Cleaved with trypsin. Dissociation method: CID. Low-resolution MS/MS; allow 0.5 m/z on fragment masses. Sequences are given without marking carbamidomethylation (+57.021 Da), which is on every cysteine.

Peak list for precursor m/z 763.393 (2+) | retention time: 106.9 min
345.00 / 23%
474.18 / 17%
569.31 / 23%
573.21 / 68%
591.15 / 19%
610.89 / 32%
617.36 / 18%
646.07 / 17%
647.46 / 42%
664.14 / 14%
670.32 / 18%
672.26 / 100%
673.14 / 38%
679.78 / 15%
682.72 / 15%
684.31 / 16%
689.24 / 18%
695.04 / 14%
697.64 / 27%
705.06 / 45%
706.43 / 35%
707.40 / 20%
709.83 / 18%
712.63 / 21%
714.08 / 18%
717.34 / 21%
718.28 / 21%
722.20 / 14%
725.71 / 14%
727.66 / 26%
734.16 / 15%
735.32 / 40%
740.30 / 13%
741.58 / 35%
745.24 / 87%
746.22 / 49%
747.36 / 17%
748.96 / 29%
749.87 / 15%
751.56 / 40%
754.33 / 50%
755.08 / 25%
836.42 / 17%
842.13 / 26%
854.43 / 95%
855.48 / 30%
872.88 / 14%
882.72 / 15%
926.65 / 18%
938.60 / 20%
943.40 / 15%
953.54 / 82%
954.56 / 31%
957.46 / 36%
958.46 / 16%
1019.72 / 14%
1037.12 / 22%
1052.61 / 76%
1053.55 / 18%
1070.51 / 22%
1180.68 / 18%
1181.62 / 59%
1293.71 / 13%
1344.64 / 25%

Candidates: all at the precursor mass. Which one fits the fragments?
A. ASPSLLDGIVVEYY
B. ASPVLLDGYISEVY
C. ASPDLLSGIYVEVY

A
A count of matched b and y ions gives 15 for A, 1 for B and 6 for C.

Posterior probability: 99%
Peak labels: {"345.00": "y2", "474.18": "y3", "573.21": "y4", "672.26": "y5", "957.46": "y8", "1070.51": "y9", "569.31": "b6", "684.31": "b7", "854.43": "b9", "953.54": "b10", "1052.61": "b11", "1181.62": "b12", "1344.64": "b13", "836.42": "b9-H2O", "754.33": "prec-H2O²⁺", "673.14": "y5 13C", "855.48": "b9 13C", "954.56": "b10 13C", "958.46": "y8 13C", "1053.55": "b11 13C"}